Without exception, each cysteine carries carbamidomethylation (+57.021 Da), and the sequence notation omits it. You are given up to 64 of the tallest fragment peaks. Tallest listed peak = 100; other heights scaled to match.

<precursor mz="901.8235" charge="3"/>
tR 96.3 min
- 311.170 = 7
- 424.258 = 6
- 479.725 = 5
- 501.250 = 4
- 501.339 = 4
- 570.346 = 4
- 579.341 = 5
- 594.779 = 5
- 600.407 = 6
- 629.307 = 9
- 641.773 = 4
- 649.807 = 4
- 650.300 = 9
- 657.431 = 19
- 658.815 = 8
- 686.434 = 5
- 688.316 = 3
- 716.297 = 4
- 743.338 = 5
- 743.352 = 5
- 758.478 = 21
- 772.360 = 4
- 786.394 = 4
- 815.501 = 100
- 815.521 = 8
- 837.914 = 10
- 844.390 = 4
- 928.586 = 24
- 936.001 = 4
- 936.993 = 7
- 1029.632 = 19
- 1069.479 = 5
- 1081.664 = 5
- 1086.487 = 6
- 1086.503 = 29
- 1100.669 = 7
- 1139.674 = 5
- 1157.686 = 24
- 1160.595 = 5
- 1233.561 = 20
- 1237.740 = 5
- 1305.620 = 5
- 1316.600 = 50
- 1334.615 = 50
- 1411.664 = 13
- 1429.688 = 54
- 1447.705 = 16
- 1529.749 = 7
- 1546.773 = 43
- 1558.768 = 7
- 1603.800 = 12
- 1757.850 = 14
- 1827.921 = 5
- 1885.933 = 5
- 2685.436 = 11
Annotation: 501.339 -> y5 | 600.407 -> y6 +V | 657.431 -> y7 +G | 758.478 -> y8 +T | 815.501 -> y9 +G | 928.586 -> y10 +I | 1029.632 -> y11 +T | 1100.669 -> y12 +A | 1157.686 -> y13 +G | 579.341 -> y13²⁺ | 501.250 -> b4 | 629.307 -> b5 +Q | 743.352 -> b6 +N | 844.390 -> b7 +T | 1086.503 -> b9 +NQ | 1233.561 -> b10 +F | 1334.615 -> b11 +T | 1447.705 -> b12 +L | 1546.773 -> b13 +V | 1603.800 -> b14 +G | 1139.674 -> y13-H2O | 570.346 -> y13-H2O²⁺ | 1069.479 -> b9-NH3 | 1316.600 -> b11-H2O | 1429.688 -> b12-H2O | 1529.749 -> b13-NH3 | 1757.850 -> b16-H2O
Matches:
  VTWNQNTNQFTLVGATIGTGVLAVAK, near certain
Mods: none; Calculated monoisotopic mass: 2702.4392 Da; Precursor mass error: +3.5 ppm; Matched intensity: 77%; Backbone bonds with an ion: 17 of 25; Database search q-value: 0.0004; From protein: Uncharacterized protein (A0A6M4B9K2); Residues: 132-157; Precursor neutral mass: 2702.449 Da; Specificity: one end was not made by the enzyme; Order taken from the database: V1-N4, N8-Q9, L22-K26

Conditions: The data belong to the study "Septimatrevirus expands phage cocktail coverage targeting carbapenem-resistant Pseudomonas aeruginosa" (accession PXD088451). Protease for the digest: trypsin. Spectrometer: timsTOF HT.